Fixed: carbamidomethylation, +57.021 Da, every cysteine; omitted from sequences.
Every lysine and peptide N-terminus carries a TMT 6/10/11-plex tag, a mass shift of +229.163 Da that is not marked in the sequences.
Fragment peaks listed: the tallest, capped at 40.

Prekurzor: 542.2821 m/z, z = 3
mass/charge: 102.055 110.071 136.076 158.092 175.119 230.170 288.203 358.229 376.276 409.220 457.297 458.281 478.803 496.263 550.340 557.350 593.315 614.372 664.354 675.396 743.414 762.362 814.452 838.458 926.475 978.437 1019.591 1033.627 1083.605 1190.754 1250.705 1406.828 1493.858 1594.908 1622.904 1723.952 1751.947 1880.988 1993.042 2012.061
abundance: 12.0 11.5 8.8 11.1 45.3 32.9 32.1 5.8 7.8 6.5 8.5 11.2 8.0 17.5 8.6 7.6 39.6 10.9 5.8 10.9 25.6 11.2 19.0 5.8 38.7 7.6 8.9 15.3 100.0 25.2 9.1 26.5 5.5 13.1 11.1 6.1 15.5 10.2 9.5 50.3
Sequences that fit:
1) LDVGEAM(+15.99)APPSHR	99%
Modifications: oxidation on M7; Molecular formula: C66[13C]4H114N19[15N]O22S; Error: +0.2 ppm; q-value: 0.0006; Protein's organism: Homo sapiens; Precursor neutral mass: 1623.824 Da
Annotated peaks:
102.055,E immonium
110.071,H immonium
158.092,y1-NH3
175.119,y1
230.170,cleaved tag
458.281,b2
496.263,y4
557.350,b3
593.315,y5
614.372,b4
664.354,y6
743.414,b5
814.452,b6

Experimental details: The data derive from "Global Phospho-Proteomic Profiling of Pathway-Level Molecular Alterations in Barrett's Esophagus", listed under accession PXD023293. Material from Homo sapiens was analysed. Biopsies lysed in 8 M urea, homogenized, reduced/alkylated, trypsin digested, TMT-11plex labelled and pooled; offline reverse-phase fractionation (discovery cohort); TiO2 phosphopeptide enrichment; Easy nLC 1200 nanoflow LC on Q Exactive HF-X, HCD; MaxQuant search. The sample: material: esophageal biopsy; multiplexed: Barrett's esophagus, paired adjacent normal and non-Barrett's control biopsies. Digestion protease: trypsin. Instrument for these spectra: Q Exactive HF-X. Where isotope peaks gave a fragment's charge, it was converted to its singly charged m/z.